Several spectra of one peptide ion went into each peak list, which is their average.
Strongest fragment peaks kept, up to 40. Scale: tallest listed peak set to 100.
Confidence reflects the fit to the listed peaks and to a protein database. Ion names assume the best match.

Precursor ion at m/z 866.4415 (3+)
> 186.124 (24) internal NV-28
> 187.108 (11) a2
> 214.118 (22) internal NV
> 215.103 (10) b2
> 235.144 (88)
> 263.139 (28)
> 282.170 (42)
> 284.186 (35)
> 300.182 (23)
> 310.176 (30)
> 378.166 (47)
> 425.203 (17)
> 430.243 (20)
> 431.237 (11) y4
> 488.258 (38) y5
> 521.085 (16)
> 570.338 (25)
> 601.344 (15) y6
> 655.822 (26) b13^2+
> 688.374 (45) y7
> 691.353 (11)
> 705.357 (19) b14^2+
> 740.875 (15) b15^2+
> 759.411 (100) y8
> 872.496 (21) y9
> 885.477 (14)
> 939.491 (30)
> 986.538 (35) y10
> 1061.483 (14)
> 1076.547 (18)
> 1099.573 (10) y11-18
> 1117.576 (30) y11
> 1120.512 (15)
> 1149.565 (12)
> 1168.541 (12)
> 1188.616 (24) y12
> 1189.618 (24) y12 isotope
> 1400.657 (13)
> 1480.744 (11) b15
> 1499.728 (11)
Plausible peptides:
1) VN[+0.9840]TIEERPGGAANVAMNIASLGANAR	uncertain, 50%
2) VNTIEERPGGAAN[+0.9840]VAMNIASLGANAR	uncertain, 40%
The site of the modification is ambiguous.
Protein match: Bifunctional protein HldE (hldE, P76658)

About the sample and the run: The sample analysed here came from Escherichia coli. Tandem mass spectra were obtained by HCD.